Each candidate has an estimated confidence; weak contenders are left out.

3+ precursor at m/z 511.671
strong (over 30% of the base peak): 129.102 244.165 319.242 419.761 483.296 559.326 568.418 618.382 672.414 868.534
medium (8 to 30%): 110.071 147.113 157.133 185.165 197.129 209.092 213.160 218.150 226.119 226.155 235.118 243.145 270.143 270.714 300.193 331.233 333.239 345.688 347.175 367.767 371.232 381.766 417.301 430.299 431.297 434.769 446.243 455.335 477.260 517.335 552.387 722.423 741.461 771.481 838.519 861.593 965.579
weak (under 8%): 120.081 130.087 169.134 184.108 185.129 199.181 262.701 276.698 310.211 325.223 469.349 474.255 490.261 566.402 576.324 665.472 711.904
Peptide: KKVVIPPVLIVCPK, confident
Mods: none | Chemical formula: C74H133N17O15S | Calculated monoisotopic mass: 1531.9888 Da | Explained intensity: 51% | Species: Akkermansia muciniphila | Precursor neutral mass: 1531.991 Da | Residues the ladder does not order: none
Assigned peaks:
129.102	b_2++
130.087	y_1-NH3+
147.113	y_1+
169.134	int. PV-CO
185.165	int. VI-CO
197.129	int. PV
213.160	int. VI
226.155	y_2-H2O+
244.165	y_2+
310.211	int. VIP
333.239	b_6++
347.175	y_3+
381.766	b_7++
431.297	b_8++
434.769	y_8++
446.243	y_4+
455.335	b_4+
483.296	y_9++
559.326	y_5+
568.418	b_5+
665.472	b_6+
672.414	y_6+
771.481	y_7+
861.593	b_8+
868.534	y_8+
965.579	y_9+

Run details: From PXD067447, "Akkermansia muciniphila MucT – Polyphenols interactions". This sample is of Akkermansia muciniphila ATCC BAA-835 origin. Sample details: strain: MucT (ATCC BAA-835); material: cells; medium: basal medium; treatment: vehicle control; time: 21 h. Protein cleavage by trypsin. Fragmentation was carried out by HCD, with Orbitrap Exploris 480 as the instrument.